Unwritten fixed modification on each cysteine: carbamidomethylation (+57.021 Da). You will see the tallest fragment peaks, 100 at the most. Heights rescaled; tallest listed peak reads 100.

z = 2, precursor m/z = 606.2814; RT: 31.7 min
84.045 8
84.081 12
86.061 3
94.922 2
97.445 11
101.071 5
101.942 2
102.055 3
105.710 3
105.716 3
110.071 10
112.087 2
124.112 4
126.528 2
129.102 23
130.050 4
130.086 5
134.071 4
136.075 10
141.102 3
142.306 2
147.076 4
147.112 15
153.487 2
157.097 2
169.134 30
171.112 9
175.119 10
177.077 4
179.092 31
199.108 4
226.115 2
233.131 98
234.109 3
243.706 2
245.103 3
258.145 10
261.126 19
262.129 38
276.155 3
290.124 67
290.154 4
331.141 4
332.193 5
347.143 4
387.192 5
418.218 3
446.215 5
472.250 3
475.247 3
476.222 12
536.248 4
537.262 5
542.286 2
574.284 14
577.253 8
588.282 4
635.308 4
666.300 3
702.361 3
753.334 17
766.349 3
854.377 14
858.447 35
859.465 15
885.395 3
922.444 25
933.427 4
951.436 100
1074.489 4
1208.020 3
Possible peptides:
* M[Oxidation]LPTSESSTSR | 99%
Mods: oxidation on M1
Theoretical neutral mass: 1210.5500 Da
Precursor error: -1.4 ppm
Share of listed intensity explained: 39%
Bonds covered: 6 of 10
Taxon: Mus musculus
Neutral mass: 1210.548 Da
Order not fixed by the main ion series: M1-L2, S7-S10
Peak labels: 84.045 Imm-E-H2O; 102.055 Imm-E; 112.087 Imm-R-NH3; 175.119 y1; 233.131 a2; 261.126 b2; 476.222 y9++; 537.262 y5; 574.284 precursor-CH4SO++; 666.300 y6; 753.334 y7; 854.377 y8; 933.427 y9-H2O; 951.436 y9

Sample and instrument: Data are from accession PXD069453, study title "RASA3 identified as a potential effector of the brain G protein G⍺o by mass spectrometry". Species sampled: Mus musculus. Peptides were produced with trypsin as the protease. Note that the data were acquired on Q Exactive Plus with HCD fragmentation.